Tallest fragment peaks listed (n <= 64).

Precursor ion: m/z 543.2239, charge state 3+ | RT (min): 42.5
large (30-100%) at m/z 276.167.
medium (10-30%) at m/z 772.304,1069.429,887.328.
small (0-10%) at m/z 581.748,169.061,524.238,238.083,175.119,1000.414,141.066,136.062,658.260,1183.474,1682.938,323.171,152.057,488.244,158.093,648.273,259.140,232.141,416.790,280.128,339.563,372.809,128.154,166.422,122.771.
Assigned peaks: [(175.12, "y1"), (276.17, "y2"), (488.24, "y4"), (648.27, "y5"), (524.24, "y8^2"), (581.75, "y9^2"), (259.14, "y2-NH3"), (169.06, "b2-NH3"), (158.09, "a2")]
First choice: ANS[+79.9663]LDNERC[+57.0215]PDTR (high, 99%)
PTMs: phosphorylation on S3 and carbamidomethylation on C9; Calculated monoisotopic mass: 1626.6457 Da; Intensity explained: 59%; Backbone bonds with an ion: 6 of 12; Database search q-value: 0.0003; From protein: Phosphofurin acidic cluster sorting protein 2 (Pacs2, Q3V3Q7)

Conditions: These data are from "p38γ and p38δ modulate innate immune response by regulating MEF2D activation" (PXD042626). Origin (species): Mus musculus. Enzyme used for proteolysis: trypsin. Measurements were performed with Q Exactive HF as the instrument.